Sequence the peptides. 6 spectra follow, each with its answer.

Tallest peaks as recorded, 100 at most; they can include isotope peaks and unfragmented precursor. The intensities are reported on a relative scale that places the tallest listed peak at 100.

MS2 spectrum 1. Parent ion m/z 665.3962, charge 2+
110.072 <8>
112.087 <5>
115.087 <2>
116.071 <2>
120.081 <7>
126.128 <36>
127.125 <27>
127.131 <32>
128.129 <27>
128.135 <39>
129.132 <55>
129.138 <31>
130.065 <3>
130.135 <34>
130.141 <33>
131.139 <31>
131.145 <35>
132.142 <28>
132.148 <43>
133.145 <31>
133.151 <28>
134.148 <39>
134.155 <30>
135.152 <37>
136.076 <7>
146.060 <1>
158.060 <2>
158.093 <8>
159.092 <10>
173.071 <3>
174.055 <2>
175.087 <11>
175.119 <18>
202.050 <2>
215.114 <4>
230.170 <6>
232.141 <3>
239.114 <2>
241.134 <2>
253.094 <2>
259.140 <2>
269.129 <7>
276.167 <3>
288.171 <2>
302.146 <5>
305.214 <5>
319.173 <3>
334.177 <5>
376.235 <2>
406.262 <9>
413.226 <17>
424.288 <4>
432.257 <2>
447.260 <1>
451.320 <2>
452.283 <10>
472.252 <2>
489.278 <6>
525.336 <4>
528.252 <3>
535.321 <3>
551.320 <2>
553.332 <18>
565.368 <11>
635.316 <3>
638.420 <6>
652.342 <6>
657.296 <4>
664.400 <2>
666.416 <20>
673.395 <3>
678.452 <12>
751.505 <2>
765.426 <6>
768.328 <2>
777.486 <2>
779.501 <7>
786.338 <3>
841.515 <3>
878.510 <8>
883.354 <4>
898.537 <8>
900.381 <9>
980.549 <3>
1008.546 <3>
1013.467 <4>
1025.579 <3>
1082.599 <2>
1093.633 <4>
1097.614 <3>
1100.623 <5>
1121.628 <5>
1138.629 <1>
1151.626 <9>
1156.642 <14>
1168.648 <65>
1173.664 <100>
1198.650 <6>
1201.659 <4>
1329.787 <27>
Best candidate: [+304.2071]-FLLYGLSGR
Confidence: very high
Close rivals: -
Bond coverage: 8 of 8
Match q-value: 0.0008
Peak annotations: [(175.119, "y1+"), (232.141, "y2+"), (319.173, "y3+"), (432.257, "y4+"), (489.278, "y5+"), (652.342, "y6+"), (765.426, "y7+"), (878.510, "y8+"), (452.283, "b1+"), (565.368, "b2+"), (678.452, "b3+"), (841.515, "b4+"), (898.537, "b5+"), (158.093, "y1-NH3+"), (215.114, "y2-NH3+"), (302.146, "y3-NH3+"), (472.252, "y5-NH3+"), (635.316, "y6-NH3+"), (424.288, "a1+"), (1329.787, "precursor+"), (334.177, "internal LYG"), (447.260, "internal LLYG"), (112.087, "immonium R-NH3"), (120.081, "immonium F"), (136.076, "immonium Y"), (305.214, "whole tag"), (126.128, "reporter ion"), (127.125, "reporter ion"), (127.131, "reporter ion"), (128.129, "reporter ion"), (128.135, "reporter ion"), (129.132, "reporter ion"), (129.138, "reporter ion"), (130.135, "reporter ion"), (130.141, "reporter ion"), (131.139, "reporter ion"), (131.145, "reporter ion"), (132.142, "reporter ion"), (132.148, "reporter ion"), (133.145, "reporter ion"), (133.151, "reporter ion"), (134.148, "reporter ion"), (134.155, "reporter ion"), (135.152, "reporter ion")]

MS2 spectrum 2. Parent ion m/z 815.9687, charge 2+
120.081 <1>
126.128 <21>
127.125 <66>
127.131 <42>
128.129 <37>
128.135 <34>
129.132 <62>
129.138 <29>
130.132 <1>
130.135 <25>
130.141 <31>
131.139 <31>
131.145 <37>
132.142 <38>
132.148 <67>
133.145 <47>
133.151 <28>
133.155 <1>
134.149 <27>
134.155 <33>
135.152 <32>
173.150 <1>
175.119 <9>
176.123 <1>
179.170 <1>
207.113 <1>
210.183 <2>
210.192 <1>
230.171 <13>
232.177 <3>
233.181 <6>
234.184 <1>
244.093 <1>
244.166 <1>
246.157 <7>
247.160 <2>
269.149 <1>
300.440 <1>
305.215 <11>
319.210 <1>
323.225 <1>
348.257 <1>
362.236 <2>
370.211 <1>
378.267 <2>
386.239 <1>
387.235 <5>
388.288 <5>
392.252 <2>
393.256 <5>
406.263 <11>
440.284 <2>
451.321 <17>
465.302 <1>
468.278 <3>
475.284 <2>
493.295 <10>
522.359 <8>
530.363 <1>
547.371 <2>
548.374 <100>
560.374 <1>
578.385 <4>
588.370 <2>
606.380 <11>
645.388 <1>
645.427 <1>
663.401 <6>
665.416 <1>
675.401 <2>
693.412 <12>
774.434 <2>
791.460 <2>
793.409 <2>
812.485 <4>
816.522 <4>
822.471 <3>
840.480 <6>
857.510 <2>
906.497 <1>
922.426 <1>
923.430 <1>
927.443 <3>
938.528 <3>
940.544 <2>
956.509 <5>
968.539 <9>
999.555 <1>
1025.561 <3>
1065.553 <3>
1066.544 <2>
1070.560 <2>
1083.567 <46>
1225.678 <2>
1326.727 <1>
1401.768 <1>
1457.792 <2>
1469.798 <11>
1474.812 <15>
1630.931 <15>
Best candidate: [+304.2071]-TSLSFQDPK[+304.2071]
Confidence: very high
Close rivals: -
Bond coverage: 8 of 8
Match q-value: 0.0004
Peak annotations: [(451.321, "y1+"), (548.374, "y2+"), (663.401, "y3+"), (791.460, "y4+"), (938.528, "y5+"), (1025.561, "y6+"), (1225.678, "y8+"), (406.263, "b1+"), (493.295, "b2+"), (606.380, "b3+"), (693.412, "b4+"), (840.480, "b5+"), (968.539, "b6+"), (1083.567, "b7+"), (530.363, "y2-H2O+"), (645.388, "y3-H2O+"), (774.434, "y4-NH3+"), (475.284, "b2-H2O+"), (588.370, "b3-H2O+"), (675.401, "b4-H2O+"), (822.471, "b5-H2O+"), (1065.553, "b7-H2O+"), (378.267, "a1+"), (465.302, "a2+"), (578.385, "a3+"), (665.416, "a4+"), (812.485, "a5+"), (940.544, "a6+"), (1630.931, "precursor+"), (244.093, "internal QD"), (120.081, "immonium F"), (305.215, "whole tag"), (126.128, "reporter ion"), (127.125, "reporter ion"), (127.131, "reporter ion"), (128.129, "reporter ion"), (128.135, "reporter ion"), (129.132, "reporter ion"), (129.138, "reporter ion"), (130.132, "reporter ion"), (130.135, "reporter ion"), (130.141, "reporter ion"), (131.139, "reporter ion"), (131.145, "reporter ion"), (132.142, "reporter ion"), (132.148, "reporter ion"), (133.145, "reporter ion"), (133.151, "reporter ion"), (133.155, "reporter ion"), (134.149, "reporter ion"), (134.155, "reporter ion"), (135.152, "reporter ion")]

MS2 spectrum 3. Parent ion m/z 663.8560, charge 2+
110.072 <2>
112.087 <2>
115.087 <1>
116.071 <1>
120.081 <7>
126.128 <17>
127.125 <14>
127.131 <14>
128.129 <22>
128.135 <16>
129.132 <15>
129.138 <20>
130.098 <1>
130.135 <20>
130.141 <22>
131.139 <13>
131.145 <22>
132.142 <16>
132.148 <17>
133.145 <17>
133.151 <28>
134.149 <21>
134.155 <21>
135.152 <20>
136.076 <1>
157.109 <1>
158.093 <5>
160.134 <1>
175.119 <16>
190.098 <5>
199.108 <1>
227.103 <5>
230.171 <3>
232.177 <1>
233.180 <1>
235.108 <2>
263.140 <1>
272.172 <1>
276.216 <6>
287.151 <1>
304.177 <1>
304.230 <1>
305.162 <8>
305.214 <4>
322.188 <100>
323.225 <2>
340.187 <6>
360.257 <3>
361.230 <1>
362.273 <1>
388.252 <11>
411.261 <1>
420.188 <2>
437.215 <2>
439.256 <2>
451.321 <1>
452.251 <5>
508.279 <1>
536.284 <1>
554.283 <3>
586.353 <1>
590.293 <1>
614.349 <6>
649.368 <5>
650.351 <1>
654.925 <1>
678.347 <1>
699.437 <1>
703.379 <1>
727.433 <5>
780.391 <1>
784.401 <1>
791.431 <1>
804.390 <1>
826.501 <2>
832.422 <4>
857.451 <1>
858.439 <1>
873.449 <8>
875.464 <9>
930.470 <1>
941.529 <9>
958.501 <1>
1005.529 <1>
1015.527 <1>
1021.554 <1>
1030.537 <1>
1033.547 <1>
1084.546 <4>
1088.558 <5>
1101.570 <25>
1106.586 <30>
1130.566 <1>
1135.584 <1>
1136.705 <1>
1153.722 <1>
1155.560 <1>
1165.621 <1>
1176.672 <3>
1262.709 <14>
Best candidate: [+304.2071]-M[+15.9949]PELVDFR
Confidence: very high
Close rivals: -
Bond coverage: 6 of 7
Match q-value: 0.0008
Peak annotations: [(175.119, "y1+"), (322.188, "y2+"), (437.215, "y3+"), (536.284, "y4+"), (649.368, "y5+"), (875.464, "y7+"), (452.251, "b1+"), (678.347, "b3+"), (791.431, "b4+"), (1005.529, "b6+"), (157.109, "y1-H2O+"), (158.093, "y1-NH3+"), (304.177, "y2-H2O+"), (305.162, "y2-NH3+"), (420.188, "y3-NH3+"), (857.451, "y7-H2O+"), (858.439, "y7-NH3+"), (614.349, "b3-CH4SO+"), (727.433, "b4-CH4SO+"), (826.501, "b5-CH4SO+"), (941.529, "b6-CH4SO+"), (650.351, "a3+"), (199.108, "internal PE-CO"), (227.103, "internal PE"), (340.187, "internal PEL"), (439.256, "internal PELV"), (554.283, "internal PELVD"), (112.087, "immonium R-NH3"), (120.081, "immonium F"), (305.214, "whole tag"), (126.128, "reporter ion"), (127.125, "reporter ion"), (127.131, "reporter ion"), (128.129, "reporter ion"), (128.135, "reporter ion"), (129.132, "reporter ion"), (129.138, "reporter ion"), (130.135, "reporter ion"), (130.141, "reporter ion"), (131.139, "reporter ion"), (131.145, "reporter ion"), (132.142, "reporter ion"), (132.148, "reporter ion"), (133.145, "reporter ion"), (133.151, "reporter ion"), (134.149, "reporter ion"), (134.155, "reporter ion"), (135.152, "reporter ion")]

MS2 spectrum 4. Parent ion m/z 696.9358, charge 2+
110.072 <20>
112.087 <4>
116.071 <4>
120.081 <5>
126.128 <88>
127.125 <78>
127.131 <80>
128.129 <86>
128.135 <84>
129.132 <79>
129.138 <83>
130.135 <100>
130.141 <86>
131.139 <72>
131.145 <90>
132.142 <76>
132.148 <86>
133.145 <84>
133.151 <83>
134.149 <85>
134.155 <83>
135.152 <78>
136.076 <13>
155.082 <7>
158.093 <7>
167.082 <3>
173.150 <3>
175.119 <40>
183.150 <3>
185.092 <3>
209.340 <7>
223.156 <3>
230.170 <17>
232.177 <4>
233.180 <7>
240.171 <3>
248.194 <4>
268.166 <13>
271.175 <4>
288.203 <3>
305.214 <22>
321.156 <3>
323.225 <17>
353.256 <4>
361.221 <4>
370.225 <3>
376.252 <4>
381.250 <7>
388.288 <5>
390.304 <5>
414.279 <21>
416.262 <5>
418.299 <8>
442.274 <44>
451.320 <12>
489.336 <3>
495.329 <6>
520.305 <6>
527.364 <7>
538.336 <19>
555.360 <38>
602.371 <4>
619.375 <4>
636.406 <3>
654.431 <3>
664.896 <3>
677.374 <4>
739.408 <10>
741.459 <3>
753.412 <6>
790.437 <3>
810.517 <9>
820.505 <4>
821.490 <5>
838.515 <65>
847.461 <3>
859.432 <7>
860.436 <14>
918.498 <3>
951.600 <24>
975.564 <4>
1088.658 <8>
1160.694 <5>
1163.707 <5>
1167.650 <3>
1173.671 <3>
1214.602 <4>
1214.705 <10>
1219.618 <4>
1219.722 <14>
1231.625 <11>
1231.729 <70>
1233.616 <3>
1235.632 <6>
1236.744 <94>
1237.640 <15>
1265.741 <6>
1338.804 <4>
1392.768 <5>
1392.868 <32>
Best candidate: [+304.2071]-HLPSVPGLLR
Confidence: very high
Close rivals: -
Bond coverage: 7 of 9
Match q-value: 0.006
Peak annotations: [(175.119, "y1+"), (288.203, "y2+"), (654.431, "y6+"), (741.459, "y7+"), (951.600, "y9+"), (442.274, "b1+"), (555.360, "b2+"), (838.515, "b5+"), (158.093, "y1-NH3+"), (271.175, "y2-NH3+"), (538.336, "y5-NH3+"), (821.490, "y8-NH3+"), (820.505, "b5-H2O+"), (414.279, "a1+"), (527.364, "a2+"), (810.517, "a5+"), (1392.868, "precursor+"), (268.166, "internal PGL"), (381.250, "internal PGLL"), (110.072, "immonium H"), (112.087, "immonium R-NH3"), (305.214, "whole tag"), (126.128, "reporter ion"), (127.125, "reporter ion"), (127.131, "reporter ion"), (128.129, "reporter ion"), (128.135, "reporter ion"), (129.132, "reporter ion"), (129.138, "reporter ion"), (130.135, "reporter ion"), (130.141, "reporter ion"), (131.139, "reporter ion"), (131.145, "reporter ion"), (132.142, "reporter ion"), (132.148, "reporter ion"), (133.145, "reporter ion"), (133.151, "reporter ion"), (134.149, "reporter ion"), (134.155, "reporter ion"), (135.152, "reporter ion")]

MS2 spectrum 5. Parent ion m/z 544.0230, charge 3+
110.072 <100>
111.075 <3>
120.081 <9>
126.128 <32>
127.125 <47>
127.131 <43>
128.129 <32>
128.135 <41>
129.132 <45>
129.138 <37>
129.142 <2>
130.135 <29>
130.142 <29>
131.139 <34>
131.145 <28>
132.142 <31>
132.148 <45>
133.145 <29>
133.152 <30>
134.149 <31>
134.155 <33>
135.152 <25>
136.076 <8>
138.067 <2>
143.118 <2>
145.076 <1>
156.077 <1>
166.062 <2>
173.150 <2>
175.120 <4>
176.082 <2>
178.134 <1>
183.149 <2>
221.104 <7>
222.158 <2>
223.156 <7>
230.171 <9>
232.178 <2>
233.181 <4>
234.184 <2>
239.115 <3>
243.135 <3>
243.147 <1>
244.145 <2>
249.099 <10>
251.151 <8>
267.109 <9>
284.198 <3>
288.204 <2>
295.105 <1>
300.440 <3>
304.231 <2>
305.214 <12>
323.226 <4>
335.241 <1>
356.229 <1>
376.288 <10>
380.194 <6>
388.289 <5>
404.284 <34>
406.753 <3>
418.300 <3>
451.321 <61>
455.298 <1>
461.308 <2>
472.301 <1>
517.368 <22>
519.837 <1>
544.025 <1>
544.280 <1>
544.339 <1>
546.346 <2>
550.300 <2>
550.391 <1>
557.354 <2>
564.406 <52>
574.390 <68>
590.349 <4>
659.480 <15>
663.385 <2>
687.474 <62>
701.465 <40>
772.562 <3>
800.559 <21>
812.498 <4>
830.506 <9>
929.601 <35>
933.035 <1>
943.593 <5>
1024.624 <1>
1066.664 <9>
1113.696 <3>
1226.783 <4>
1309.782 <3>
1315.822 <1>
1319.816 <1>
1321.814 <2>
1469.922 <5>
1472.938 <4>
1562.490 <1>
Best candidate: [+304.2071]-VIGIIEHLK[+304.2071]
Confidence: very high
Close rivals: -
Bond coverage: 8 of 8
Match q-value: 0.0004
Peak annotations: [(451.321, "y1+"), (564.406, "y2+"), (701.465, "y3+"), (830.506, "y4+"), (943.593, "y5+"), (472.301, "y5++"), (1113.696, "y7+"), (557.354, "y7++"), (1226.783, "y8+"), (404.284, "b1+"), (517.368, "b2+"), (574.390, "b3+"), (687.474, "b4+"), (800.559, "b5+"), (929.601, "b6+"), (1066.664, "b7+"), (812.498, "y4-H2O+"), (406.753, "y4-H2O++"), (519.837, "y6-H2O++"), (376.288, "a1+"), (659.480, "a4+"), (772.562, "a5+"), (544.025, "precursor+++"), (223.156, "internal HL-CO"), (239.115, "internal EH-CO"), (243.135, "internal IE"), (249.099, "internal EH-H2O"), (251.151, "internal HL"), (267.109, "internal EH"), (284.198, "internal IGI"), (380.194, "internal IEH"), (110.072, "immonium H"), (305.214, "whole tag"), (126.128, "reporter ion"), (127.125, "reporter ion"), (127.131, "reporter ion"), (128.129, "reporter ion"), (128.135, "reporter ion"), (129.132, "reporter ion"), (129.138, "reporter ion"), (129.142, "reporter ion"), (130.135, "reporter ion"), (130.142, "reporter ion"), (131.139, "reporter ion"), (131.145, "reporter ion"), (132.142, "reporter ion"), (132.148, "reporter ion"), (133.145, "reporter ion"), (133.152, "reporter ion"), (134.149, "reporter ion"), (134.155, "reporter ion"), (135.152, "reporter ion"), (111.075, "immonium H M+1")]

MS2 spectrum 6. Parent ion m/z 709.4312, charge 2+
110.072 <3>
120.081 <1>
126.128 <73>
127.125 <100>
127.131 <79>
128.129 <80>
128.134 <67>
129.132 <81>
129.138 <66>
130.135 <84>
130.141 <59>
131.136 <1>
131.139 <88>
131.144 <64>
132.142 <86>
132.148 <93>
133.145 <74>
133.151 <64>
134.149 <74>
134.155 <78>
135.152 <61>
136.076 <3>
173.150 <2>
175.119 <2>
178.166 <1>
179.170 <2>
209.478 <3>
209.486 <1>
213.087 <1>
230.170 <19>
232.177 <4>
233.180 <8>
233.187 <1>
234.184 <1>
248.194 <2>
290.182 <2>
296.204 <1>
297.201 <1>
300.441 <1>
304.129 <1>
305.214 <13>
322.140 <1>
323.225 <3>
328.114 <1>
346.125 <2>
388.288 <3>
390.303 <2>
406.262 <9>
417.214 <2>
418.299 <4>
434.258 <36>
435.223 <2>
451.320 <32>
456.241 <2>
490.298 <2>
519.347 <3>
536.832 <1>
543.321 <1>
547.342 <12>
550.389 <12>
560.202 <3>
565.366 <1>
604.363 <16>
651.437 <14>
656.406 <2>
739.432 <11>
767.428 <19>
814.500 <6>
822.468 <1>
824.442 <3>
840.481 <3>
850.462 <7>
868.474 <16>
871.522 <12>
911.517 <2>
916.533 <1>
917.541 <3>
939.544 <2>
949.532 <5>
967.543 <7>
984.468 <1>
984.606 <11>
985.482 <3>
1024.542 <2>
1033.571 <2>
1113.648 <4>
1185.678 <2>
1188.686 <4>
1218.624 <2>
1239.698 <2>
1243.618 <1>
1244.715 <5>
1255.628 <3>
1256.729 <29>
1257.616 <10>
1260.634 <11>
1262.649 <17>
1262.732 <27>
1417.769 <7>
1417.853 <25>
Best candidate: [+304.2071]-ELGYTVK[+304.2071]
Confidence: very high
Close rivals: -
Bond coverage: 6 of 6
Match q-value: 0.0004
Peak annotations: [(451.320, "y1+"), (550.389, "y2+"), (651.437, "y3+"), (814.500, "y4+"), (871.522, "y5+"), (984.606, "y6+"), (434.258, "b1+"), (547.342, "b2+"), (604.363, "b3+"), (767.428, "b4+"), (868.474, "b5+"), (967.543, "b6+"), (850.462, "b5-H2O+"), (949.532, "b6-H2O+"), (406.262, "a1+"), (519.347, "a2+"), (739.432, "a4+"), (840.481, "a5+"), (939.544, "a6+"), (1417.853, "precursor+"), (304.129, "internal GYT-H2O"), (322.140, "internal GYT"), (435.223, "internal LGYT"), (136.076, "immonium Y"), (305.214, "whole tag"), (126.128, "reporter ion"), (127.125, "reporter ion"), (127.131, "reporter ion"), (128.129, "reporter ion"), (128.134, "reporter ion"), (129.132, "reporter ion"), (129.138, "reporter ion"), (130.135, "reporter ion"), (130.141, "reporter ion"), (131.136, "reporter ion"), (131.139, "reporter ion"), (131.144, "reporter ion"), (132.142, "reporter ion"), (132.148, "reporter ion"), (133.145, "reporter ion"), (133.151, "reporter ion"), (134.149, "reporter ion"), (134.155, "reporter ion"), (135.152, "reporter ion")]

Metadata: The biological source of the sample is Homo sapiens. The study seeks molecular signatures of myocardial recovery (reverse remodeling) after left ventricular assist device support in heart failure. Paired pre- and post-LVAD myocardial samples from responders and non-responders, plus non-failing control hearts, were profiled by RNA-seq and TMT proteomics and phosphoproteomics, with follow-up in rodent cardiomyocytes and engineered heart tissues. The proteins were cleaved with trypsin. These spectra were measured on Q Exactive HF-X. Fragment m/z values are singly charged equivalents where a charge could be assigned, and as recorded otherwise.